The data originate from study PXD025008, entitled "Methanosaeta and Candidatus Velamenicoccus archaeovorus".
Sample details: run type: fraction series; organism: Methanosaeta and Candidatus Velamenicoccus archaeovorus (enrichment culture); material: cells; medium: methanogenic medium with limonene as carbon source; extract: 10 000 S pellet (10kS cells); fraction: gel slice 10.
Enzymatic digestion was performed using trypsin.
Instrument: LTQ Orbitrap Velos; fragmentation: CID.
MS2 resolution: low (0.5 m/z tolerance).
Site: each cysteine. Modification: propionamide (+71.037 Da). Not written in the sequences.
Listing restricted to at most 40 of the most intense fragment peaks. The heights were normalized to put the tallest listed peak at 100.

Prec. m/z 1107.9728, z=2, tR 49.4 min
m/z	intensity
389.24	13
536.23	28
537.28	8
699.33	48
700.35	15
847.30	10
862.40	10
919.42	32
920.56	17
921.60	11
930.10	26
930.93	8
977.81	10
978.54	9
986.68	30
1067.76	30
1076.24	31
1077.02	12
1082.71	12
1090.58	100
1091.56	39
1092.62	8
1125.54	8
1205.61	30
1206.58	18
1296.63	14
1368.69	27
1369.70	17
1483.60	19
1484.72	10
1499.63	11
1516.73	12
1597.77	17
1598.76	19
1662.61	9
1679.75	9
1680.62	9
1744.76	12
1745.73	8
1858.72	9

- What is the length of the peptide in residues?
  The peptide is 20 residues long.

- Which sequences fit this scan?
  SGVLNM(ox)NDYDGNGYYFNAGK
Confidence in the match: high

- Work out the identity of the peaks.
  389.24 (y4), 536.23 (y5), 699.33 (y6), 862.40 (y7), 919.42 (y8), 1090.58 (y10), 1205.61 (y11), 1368.69 (y12), 1483.60 (y13), 1597.77 (y14), 1744.76 (y15), 1858.72 (y16), 930.10 (y16(2+)), 986.68 (y17(2+)), 847.30 (b8), 1125.54 (b10), 1296.63 (b12), 1516.73 (b14), 1679.75 (b15), 1499.63 (b14-NH3), 1662.61 (b15-NH3), 537.28 (y5 M+1), 700.35 (y6 M+1), 920.56 (y8 M+1), 1091.56 (y10 M+1), 1206.58 (y11 M+1), 1369.70 (y12 M+1), 1484.72 (y13 M+1), 1598.76 (y14 M+1), 1680.62 (b15 M+1), 1745.73 (y15 M+1)

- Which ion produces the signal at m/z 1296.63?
  m/z 1296.63 is b12: the first 12 residues (SGVLNMNDYDGN), charge 1+.

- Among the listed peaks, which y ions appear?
  y4, y5, y6, y7, y8, y10, y11, y12, y13, y14, y15, y16 and y17.

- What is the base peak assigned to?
  The peak at m/z 1090.58 is y10: the last 10 residues (GNGYYFNAGK), charge 1+.

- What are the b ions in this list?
  b8, b10, b12, b14 and b15.